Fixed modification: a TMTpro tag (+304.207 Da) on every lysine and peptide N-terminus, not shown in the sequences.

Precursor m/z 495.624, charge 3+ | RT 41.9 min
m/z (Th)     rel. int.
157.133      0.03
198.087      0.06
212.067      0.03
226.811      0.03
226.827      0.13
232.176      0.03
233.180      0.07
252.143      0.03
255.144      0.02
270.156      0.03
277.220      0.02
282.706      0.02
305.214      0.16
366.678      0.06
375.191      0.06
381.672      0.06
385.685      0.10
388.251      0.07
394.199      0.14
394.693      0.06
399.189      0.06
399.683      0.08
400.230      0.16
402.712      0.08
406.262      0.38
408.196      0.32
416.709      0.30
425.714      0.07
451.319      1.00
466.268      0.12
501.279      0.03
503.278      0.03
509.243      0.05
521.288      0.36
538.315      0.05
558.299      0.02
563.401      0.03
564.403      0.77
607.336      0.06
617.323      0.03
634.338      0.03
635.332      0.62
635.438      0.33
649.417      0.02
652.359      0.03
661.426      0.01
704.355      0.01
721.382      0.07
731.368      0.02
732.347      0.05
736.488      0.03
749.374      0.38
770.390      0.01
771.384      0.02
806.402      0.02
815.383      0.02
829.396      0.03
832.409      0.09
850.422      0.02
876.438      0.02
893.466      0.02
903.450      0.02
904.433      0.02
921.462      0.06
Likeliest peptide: TDNNTALK (confidence 99%)
Modified residues: only the fixed ones
Calculated monoisotopic mass: 1483.8492 Da
Intensity explained: 63%
Bonds covered: 7 of 7
Precursor neutral mass: 1483.850 Da
What each peak is: 451.319 is y1 +K, 564.403 is y2 +L, 282.706 is y2^2, 635.438 is y3 +A, 736.488 is y4 +T, 406.262 is b1 +T, 521.288 is b2 +D, 635.332 is b3 +N, 749.374 is b4 +N, 850.422 is b5 +T, 921.462 is b6 +A, 503.278 is b2-18, 617.323 is b3-18, 731.368 is b4-18, 732.347 is b4-17, 832.409 is b5-18, 903.450 is b6-18, 904.433 is b6-17, 607.336 is a3, 721.382 is a4, 893.466 is a6, 305.214 is intact tag

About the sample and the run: Digestion: trypsin. The instrument used was Orbitrap Fusion Lumos.